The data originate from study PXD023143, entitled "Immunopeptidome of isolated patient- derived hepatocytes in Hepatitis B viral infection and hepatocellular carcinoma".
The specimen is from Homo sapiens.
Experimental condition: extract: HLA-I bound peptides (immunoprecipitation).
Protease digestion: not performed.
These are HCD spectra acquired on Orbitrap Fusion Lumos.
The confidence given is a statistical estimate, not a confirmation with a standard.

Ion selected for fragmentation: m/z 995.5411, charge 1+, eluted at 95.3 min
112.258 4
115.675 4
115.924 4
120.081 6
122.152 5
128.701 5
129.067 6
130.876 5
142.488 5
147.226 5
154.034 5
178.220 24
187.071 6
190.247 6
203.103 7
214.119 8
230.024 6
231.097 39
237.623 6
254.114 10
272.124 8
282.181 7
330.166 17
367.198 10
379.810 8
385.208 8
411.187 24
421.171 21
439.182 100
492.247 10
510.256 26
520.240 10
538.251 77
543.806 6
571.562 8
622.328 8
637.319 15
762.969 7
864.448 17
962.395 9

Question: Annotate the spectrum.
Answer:
- b(4), 439.182
- b(5), 538.251
- b(6), 637.319
- b(8), 864.448
- b(4)-18, 421.171
- b(5)-18, 520.240
- a(4), 411.187
- a(5), 510.256
- internal-TE-28, 203.103
- internal-VN, 214.119
- internal-TE, 231.097
- internal-TEV, 330.166

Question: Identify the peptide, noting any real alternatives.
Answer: [-17.0265]-QPTEVVNIL
Probability: 98%
Close rivals: none

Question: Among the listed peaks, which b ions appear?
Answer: b4, b5, b6 and b8.

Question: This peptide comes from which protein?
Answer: Proline and serine-rich protein 1 (PROSER1, Q86XN7), residues 66 to 74.

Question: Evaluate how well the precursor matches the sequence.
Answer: Calculation gives m/z 995.5408, hence an error of +0.3 ppm.